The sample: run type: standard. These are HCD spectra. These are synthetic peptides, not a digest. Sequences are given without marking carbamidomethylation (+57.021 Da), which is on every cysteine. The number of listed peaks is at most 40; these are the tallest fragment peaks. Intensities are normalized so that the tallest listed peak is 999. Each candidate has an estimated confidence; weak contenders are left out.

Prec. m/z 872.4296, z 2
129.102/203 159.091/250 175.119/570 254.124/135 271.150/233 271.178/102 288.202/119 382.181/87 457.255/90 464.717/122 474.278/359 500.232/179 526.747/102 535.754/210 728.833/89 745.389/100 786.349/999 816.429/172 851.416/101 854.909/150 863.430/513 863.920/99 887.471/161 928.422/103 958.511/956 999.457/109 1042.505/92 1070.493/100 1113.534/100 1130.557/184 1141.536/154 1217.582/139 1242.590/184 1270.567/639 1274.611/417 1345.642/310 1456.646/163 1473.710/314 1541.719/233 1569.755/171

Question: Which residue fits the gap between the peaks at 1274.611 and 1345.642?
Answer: The residue matching the gap of 71.031 is alanine (A), residue mass 71.037.

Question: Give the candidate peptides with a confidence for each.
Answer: GGRGAAGSGDAAAAAEWIR
Estimated confidence: 0.99

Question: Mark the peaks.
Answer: 159.091 [immonium W], 175.119 [y1], 254.124 [b3-17], 271.150 [b3], 271.178 [y2-17], 288.202 [y2], 382.181 [b5-17], 457.255 [y3-17], 464.717 [b12^2+], 474.278 [y3], 500.232 [b13^2+], 526.747 [b14-18^2+], 535.754 [b14^2+], 728.833 [b17^2+], 745.389 [y6], 786.349 [b10], 816.429 [y7], 863.430 [parent-18^2+], 863.920 [parent-17^2+], 887.471 [y8], 928.422 [b12], 958.511 [y9], 999.457 [b13], 1042.505 [a14], 1070.493 [b14], 1113.534 [y11-17], 1130.557 [y11], 1141.536 [b15], 1217.582 [y12], 1270.567 [b16], 1274.611 [y13], 1345.642 [y14], 1456.646 [b17], 1473.710 [y16], 1569.755 [b18]